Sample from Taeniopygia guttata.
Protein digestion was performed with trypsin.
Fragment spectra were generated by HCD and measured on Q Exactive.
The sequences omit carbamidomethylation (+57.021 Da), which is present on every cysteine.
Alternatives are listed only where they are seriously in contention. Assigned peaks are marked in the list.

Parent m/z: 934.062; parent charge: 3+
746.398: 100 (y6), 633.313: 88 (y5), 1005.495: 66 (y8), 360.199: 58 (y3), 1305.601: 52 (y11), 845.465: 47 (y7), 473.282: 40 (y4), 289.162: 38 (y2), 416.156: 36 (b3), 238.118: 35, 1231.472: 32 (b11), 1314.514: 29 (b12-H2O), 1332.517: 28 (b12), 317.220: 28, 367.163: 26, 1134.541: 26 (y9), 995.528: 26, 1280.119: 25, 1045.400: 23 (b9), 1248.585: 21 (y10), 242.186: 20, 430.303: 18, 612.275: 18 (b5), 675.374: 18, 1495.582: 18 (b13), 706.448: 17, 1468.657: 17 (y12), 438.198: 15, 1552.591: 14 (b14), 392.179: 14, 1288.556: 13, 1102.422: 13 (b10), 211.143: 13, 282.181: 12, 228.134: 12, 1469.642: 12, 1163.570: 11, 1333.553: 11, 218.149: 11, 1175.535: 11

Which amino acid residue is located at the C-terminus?
Residue: arginine (R).

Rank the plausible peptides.
DYHPVCGTDGETYGNECVLCLANR, 99%

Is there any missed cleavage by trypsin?
It has none.